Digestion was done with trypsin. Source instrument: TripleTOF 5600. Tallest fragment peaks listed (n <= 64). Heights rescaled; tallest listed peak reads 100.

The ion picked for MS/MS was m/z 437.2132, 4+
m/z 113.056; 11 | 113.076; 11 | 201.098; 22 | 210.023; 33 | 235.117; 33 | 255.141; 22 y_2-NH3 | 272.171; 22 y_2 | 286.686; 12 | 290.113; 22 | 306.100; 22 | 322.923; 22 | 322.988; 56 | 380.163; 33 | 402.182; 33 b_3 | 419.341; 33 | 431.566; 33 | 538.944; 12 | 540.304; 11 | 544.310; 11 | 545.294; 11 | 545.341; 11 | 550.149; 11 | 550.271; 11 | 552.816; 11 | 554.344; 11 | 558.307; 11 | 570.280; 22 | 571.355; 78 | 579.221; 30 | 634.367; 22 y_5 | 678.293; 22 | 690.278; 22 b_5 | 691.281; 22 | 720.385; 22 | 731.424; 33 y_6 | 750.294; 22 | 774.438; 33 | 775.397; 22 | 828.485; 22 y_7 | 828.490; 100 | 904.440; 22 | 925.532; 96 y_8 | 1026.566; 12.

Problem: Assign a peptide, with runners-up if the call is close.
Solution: LC[+57.0215]QC[+57.0215]QMPPPHPKPR
Estimated probability: 0.99

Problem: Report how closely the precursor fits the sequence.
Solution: The m/z should be 437.2154 in theory, so the error is -5.0 ppm.